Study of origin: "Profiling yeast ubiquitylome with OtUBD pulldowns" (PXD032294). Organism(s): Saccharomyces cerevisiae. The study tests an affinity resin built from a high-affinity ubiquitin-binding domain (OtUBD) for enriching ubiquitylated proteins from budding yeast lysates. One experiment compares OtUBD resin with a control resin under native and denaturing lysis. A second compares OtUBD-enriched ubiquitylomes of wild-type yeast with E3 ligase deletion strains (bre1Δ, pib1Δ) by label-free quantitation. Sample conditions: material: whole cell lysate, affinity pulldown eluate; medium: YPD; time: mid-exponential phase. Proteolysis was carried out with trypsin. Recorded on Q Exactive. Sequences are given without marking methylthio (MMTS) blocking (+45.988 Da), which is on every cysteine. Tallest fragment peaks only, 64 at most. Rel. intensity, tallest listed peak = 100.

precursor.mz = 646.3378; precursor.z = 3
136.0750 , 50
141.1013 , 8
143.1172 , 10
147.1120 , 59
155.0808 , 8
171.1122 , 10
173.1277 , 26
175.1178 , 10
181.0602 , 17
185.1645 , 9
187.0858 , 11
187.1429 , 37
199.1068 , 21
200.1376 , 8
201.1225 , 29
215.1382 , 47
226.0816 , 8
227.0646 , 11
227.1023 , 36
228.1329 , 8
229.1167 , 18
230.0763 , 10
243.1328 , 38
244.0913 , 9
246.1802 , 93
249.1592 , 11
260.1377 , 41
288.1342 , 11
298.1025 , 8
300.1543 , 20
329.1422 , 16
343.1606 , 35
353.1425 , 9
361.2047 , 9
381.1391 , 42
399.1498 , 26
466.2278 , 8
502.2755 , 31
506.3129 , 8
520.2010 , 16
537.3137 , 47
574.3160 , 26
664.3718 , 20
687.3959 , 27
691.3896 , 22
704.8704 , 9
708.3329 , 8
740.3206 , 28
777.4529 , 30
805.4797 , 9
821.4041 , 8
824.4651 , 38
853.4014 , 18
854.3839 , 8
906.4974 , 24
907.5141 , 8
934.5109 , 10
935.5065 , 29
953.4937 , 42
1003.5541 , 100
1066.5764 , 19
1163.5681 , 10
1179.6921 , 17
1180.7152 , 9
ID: QDATLNDLIEHINVDVK
ID confidence: near certain, 99%
Other contenders: -
Mods: none | Formula: C83H137N23O30 | Mass error: +0.7 ppm | Explained intensity: 36% | Backbone bonds with an ion: 10 of 16 | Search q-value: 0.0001 | Protein's organism: Saccharomyces cerevisiae | Order taken from the database: Q1-D2, A3-L5, N6-L8, N13-V14
Peak labels: y1 (147.1120) | b2-H2O (226.0816) | b2-NH3 (227.0646) | b2 (244.0913) | y2 (246.1802) | b3-NH3 (298.1025) | int NVD (329.1422) | int LND (343.1606) | y3 (361.2047) | b4-NH3 (399.1498) | y5 (574.3160) | y6 (687.3959) | y12++ (704.8704) | b7-H2O (740.3206) | y7 (824.4651) | b8-H2O (853.4014) | b8-NH3 (854.3839) | y8-H2O (935.5065) | y8 (953.4937) | y9 (1066.5764)